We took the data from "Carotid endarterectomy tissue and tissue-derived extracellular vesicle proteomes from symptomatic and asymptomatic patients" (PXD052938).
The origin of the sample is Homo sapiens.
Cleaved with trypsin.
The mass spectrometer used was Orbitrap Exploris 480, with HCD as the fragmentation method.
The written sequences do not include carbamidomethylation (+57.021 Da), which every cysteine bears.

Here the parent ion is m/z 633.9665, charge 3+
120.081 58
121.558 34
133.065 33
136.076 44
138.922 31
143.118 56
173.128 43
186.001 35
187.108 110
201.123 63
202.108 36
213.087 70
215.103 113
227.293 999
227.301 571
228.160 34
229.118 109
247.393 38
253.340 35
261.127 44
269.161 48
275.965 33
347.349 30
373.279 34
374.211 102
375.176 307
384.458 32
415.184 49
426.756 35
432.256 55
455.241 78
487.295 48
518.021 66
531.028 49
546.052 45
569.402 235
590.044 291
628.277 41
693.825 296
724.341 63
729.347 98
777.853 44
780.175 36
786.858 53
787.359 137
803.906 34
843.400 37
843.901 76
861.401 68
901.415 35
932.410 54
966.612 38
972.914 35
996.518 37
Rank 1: VDIDAPDVDVHGPDWHL
ID confidence: very high, 99%
Mods: none
Molecular formula: C85H122N22O28
Mass error: -1.2 ppm
Bond coverage: 8 of 16
Organism: Homo sapiens
Precursor neutral mass: 1898.878 Da
Fragment matches: {"a2": 187.108, "b2": 215.103, "y2": 269.161, "y3": 455.241, "y12^2": 693.825, "y6": 724.341, "y13^2": 729.347, "y14-H2O^2": 777.853, "y14^2": 786.858, "y15^2": 843.400, "y7": 861.401}